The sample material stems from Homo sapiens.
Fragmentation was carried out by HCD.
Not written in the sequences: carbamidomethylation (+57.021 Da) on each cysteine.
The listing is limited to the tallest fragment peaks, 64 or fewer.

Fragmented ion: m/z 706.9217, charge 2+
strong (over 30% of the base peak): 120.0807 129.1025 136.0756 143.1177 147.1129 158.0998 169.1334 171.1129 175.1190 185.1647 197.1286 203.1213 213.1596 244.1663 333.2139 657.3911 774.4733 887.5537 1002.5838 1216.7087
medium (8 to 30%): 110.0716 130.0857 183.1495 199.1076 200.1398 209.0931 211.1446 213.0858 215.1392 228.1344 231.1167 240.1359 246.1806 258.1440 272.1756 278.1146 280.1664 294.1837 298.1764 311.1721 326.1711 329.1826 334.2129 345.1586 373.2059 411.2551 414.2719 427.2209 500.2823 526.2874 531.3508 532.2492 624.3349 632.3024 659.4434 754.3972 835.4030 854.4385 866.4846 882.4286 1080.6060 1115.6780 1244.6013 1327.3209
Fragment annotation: y(1)-H2O (129.10); y(1)-NH3 (130.09); y(1) (147.11); a(2) (169.13); b(2) (197.13); y(2) (246.18); b(3)-H2O (280.17); b(3) (298.18); y(3) (333.21); y(4)-H2O (414.27); int PTLD (427.22); b(5) (526.29); y(5) (531.35); y(12)^2+ (657.39); y(6) (659.44); b(7) (754.40); y(7) (774.47); y(8) (887.55); y(9) (1002.58); y(10) (1115.68); y(11) (1216.71)
Best hit: VPTLDLDKVVSVK
Conf.: 0.99
Elemental formula: C64H113N15O20 | Calculated monoisotopic mass: 1411.8286 Da | Matched intensity: 41% | Protein's organism: Homo sapiens | Neutral mass: 1411.829 Da | Stretches of unproven order: none